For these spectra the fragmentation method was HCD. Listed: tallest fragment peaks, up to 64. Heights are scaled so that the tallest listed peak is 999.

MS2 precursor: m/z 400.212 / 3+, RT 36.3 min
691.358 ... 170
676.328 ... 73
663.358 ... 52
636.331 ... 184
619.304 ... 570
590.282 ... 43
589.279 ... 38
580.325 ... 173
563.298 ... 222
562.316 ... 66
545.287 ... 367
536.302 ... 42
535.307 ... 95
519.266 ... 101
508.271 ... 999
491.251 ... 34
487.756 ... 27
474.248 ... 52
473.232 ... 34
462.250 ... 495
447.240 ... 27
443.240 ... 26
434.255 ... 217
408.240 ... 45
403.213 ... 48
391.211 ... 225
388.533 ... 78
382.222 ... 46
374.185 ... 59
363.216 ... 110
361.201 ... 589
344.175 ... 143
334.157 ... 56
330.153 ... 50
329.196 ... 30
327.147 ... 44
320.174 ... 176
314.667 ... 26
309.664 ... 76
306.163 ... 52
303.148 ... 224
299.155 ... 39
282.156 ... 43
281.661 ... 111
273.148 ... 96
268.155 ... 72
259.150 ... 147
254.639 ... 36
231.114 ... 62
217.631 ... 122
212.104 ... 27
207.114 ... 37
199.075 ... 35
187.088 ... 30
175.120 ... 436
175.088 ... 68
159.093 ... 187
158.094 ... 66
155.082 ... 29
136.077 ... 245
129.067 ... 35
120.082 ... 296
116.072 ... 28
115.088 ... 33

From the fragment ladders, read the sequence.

The 3+ precursor ion, m/z 400.212, has neutral mass 1197.614 Da.

y series, read from the C-terminus, beginning at water plus a proton (19.018):
y1 175.120: +156.102 = R
y2 361.201: +186.081 = W
y3 508.271: +147.070 = F
y4 636.331: +128.060 = Q
Last y -> MH+ (whole peptide): 562.29 = a gap (residues unknown)

b series read N-terminus first; origin at a proton (1.007):
b2 320.174: +319.167 = possibly R + Y
b3 391.211: +71.037 = A
b4 462.250: +71.039 = A
b5 563.298: +101.048 = T
b6 691.358: +128.060 = Q
Spacing between the final b ion and MH+ minus water: 489.25 = a gap (residues unknown)

Reading, N- to C-terminus: [319.167 Da]AATQFWR (unresolved stretches are given as masses).

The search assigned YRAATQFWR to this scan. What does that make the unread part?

Gap 319.167 -> YR (319.164)
The peptide's calculated mass is 1197.604 Da.

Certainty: 0.99
Fragment matches: imm F (120.08), imm Y (136.08), y1-NH3 (158.09), imm W (159.09), y1 (175.12), y3 2+ (254.64), b5-H2O 2+ (273.15), b5 2+ (282.16), b2-NH3 (303.15), int. FW-CO (306.16), b2 (320.17), int. FW (334.16), y2-NH3 (344.18), y2 (361.20), a3 (363.22), b3-NH3 (374.19), b3 (391.21), a4 (434.26), b4 (462.25), y3 (508.27), a5 (535.31), b5-H2O (545.29), b5 (563.30), y4-NH3 (619.30), y4 (636.33), a6 (663.36), b6 (691.36)